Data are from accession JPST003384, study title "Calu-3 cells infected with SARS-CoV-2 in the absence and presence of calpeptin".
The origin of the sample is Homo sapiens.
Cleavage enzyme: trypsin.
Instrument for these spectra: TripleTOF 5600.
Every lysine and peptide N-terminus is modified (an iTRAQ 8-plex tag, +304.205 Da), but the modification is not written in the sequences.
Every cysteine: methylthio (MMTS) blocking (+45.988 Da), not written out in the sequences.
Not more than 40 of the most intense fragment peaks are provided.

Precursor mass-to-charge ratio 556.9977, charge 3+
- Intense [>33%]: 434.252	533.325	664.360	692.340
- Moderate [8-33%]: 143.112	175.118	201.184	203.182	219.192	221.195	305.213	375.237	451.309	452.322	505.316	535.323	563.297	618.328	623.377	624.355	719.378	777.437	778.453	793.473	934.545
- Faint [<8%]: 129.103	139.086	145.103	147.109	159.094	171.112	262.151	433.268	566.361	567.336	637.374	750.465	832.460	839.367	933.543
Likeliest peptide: EVMLVGIGDK (confidence 99%)
Elemental formula: C60[13C]14H129N17[15N]2O21S
Backbone bonds with an ion: 7 of 9
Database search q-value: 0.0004
Measured neutral mass: 1667.971 Da
Residues the ladder does not order: G8-K10
Ions assigned:
664.360: b3
434.252: b1
533.325: b2
623.377: y3
777.437: b4
793.473: y5
305.213: tag ion
933.543: b6
171.112: internal GI